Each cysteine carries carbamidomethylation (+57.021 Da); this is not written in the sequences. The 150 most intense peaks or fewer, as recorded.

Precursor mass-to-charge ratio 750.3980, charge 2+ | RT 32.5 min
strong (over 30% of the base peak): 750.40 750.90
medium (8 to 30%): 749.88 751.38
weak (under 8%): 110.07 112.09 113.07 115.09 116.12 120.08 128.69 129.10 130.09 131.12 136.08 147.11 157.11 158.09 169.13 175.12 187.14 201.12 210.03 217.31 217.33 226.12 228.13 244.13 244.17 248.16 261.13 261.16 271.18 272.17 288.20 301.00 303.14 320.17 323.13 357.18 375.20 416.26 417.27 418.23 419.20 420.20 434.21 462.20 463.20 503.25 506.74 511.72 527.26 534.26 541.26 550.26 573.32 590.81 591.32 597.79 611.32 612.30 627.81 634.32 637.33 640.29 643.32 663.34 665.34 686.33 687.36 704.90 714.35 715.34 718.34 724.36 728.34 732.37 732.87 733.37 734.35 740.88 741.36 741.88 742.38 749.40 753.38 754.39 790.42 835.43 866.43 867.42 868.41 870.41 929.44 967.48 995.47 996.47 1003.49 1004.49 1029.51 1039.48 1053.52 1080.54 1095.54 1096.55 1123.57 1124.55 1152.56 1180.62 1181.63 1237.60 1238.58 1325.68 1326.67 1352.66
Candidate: YRGPVHCAASILR (very strong, 99%)
Modifications: only the fixed ones
Formula: C65H106N22O17S
Error: -0.8 ppm
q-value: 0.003
Protein: Solute carrier family 25 member 45 (Slc25a45, Q8CFJ7)
Position in protein: 144-156
Protein's organism: Mus musculus
Residues the ladder does not order: Y1-R2, G3-V5
Marked peaks: y1+ (175.12) | y2+ (288.20) | y7+ (790.42) | y11+ (1180.62) | y11++ (590.81) | b2+ (320.17) | b5+ (573.32) | b7+ (870.41) | b9++ (506.74) | b10++ (550.26) | b12+ (1325.68) | b12++ (663.34) | y1-H2O+ (157.11) | y1-NH3+ (158.09) | y2-NH3+ (271.18) | b2-NH3+ (303.14) | b9-NH3+ (995.47) | b10-H2O++ (541.26) | b11-H2O++ (597.79) | prec-NH3++ (741.88) | prec++ (750.40) | immonium H (110.07) | immonium R-NH3 (112.09) | immonium Y (136.08) | prec-NH3++ 13C (742.38) | prec++ 13C (750.90) | b9-NH3+ 13C (996.47) | y11+ 13C (1181.63) | b12+ 13C (1326.67)
Another precursor seems to contribute: VQELGHGCSALVTK (2+, m/z 749.89): y1+ (147.11) | b2+ (228.13) | y2+ (248.16) | b3+ (357.18) | y8+ (835.43) | y10+ (1029.51) | b13+ (1352.66)

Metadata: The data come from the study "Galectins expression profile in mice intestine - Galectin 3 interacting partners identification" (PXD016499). In terms of species, the sample is from Mus musculus. Recorded for this sample: strain: C57BL/6; material: jejunum enterocytes. Proteins were digested with trypsin. Fragmentation method: HCD.